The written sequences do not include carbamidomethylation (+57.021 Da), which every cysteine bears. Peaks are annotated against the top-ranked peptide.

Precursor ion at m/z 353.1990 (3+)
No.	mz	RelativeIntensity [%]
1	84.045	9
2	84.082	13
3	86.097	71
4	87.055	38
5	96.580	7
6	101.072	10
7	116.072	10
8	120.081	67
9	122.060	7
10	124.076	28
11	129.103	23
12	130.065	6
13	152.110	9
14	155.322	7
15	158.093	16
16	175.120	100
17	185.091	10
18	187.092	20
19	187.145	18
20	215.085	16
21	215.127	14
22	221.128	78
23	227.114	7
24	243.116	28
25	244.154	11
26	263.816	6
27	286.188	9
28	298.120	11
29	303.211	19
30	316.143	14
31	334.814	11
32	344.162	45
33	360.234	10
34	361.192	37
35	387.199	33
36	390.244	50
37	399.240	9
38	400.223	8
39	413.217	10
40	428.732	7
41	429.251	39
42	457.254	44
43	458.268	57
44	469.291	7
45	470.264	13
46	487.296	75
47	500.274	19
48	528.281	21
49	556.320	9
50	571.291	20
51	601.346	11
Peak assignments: 175.120 y1, 303.211 y2, 152.110 y2^2, 390.244 y3, 487.296 y4, 244.154 y4^2, 601.346 y5, 399.240 y7^2, 344.162 b3, 457.254 b4, 571.291 b5, 158.093 y1-NH3, 286.188 y2-NH3, 469.291 y4-H2O, 470.264 y4-NH3, 243.116 b2-H2O, 429.251 a4, 185.091 internal-PS, 84.082 Imm-K-NH3, 86.097 Imm-L/I, 87.055 Imm-N
Likeliest peptide: M[Oxidation]LT[Dehydrated]INPSKR
Confidence: likely, 70%
Competing matches: anything else [unlikely, 30%]
Measured neutral mass: 1056.575 Da

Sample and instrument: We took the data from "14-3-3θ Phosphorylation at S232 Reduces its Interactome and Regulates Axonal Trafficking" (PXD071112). The sample was taken from Mus musculus. Enzyme used for proteolysis: trypsin. How were the spectra acquired? On LTQ Orbitrap Velos, using HCD.